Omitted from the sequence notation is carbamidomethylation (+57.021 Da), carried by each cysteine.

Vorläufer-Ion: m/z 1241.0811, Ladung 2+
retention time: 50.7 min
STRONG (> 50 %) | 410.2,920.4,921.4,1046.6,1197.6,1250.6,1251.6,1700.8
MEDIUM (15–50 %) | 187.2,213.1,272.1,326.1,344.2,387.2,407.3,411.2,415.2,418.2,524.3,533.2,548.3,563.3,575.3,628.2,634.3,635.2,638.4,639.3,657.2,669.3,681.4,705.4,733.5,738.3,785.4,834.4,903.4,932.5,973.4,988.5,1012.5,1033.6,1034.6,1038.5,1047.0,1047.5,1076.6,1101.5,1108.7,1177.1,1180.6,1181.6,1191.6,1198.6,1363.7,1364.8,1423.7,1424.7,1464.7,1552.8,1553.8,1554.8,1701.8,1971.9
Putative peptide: ETLVDEDNTTIGFNFFNYDVK - 90%
Modifications: none; Formula: C112H161N25O39; Calculated mass: 2480.1384 Da; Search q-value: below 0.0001; Source protein: Uncharacterized protein (Nmar_1201, A9A5U2); Protein positions: 607-627
Peak labels: {"b2-H2O": 213.1, "b3-H2O": 326.1, "b3": 344.2, "a4": 415.2, "y4": 524.3, "y5": 638.4, "b6-H2O": 669.3, "y6": 785.4, "y7": 932.5, "y8": 1046.6, "b10-NH3": 1101.5, "y10": 1250.6, "y10 isotope": 1251.6, "y11": 1363.7, "y11 isotope": 1364.8, "y12": 1464.7}

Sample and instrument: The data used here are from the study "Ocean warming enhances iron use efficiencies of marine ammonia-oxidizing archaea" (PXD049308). Biological source: Nitrosopumilus maritimus SCM1. Recorded for this sample: strain: SCM1; material: whole cells; medium: trace metal clean medium with 1 mM ammonia. Digestion: trypsin. Note that the instrument was Orbitrap Fusion. The fragment scans are low resolution (about ±0.5 m/z).